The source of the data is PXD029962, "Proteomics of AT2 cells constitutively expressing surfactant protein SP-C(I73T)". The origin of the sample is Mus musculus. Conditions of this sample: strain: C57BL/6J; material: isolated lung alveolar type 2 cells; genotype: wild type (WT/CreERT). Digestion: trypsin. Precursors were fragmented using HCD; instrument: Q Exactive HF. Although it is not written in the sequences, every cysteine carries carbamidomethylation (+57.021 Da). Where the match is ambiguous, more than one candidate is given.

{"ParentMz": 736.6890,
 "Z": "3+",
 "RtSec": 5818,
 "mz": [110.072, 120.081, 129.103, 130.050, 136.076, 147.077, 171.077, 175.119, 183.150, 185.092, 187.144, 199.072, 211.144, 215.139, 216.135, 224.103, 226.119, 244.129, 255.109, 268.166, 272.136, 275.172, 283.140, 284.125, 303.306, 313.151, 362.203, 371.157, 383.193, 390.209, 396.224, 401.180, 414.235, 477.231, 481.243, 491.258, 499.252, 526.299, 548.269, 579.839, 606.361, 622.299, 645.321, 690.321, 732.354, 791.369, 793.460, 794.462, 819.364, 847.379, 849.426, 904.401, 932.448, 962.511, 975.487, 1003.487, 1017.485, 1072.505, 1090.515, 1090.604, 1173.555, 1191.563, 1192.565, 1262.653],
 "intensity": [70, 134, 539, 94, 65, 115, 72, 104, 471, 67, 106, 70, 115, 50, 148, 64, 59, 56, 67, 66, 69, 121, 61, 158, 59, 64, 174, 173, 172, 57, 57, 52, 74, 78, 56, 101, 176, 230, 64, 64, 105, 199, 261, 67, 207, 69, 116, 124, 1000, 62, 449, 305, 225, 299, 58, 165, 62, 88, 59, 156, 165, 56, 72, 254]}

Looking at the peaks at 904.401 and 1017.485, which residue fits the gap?
The interval measures 113.084 and matches leucine or isoleucine (L/I), residue mass 113.084.

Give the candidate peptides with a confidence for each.
1) DRPSFSEIASTLGDSPADSKQ, secure, 99%

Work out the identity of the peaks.
imm. F (120.081) | y1-NH3 (130.050) | y1 (147.077) | int(PS) (185.092) | int(TL-CO) (187.144) | int(TL) (215.139) | int(SK) (216.135) | b2-NH3 (255.109) | b2 (272.136) | y2 (275.172) | int(PAD) (284.125) | y3 (362.203) | int(DSPA) (371.157) | b7-H2O^2 (401.180) | y4 (477.231) | int(PADSK) (499.252) | y5 (548.269) | y6 (645.321) | b6 (690.321) | y7 (732.354) | a7 (791.369) | b7 (819.364) | y8 (847.379) | y9 (904.401) | b8 (932.448) | a9 (975.487) | b9 (1003.487) | y10 (1017.485) | b10-H2O (1072.505) | b10 (1090.515) | b11-H2O (1173.555) | b11 (1191.563) | b11 13C (1192.565)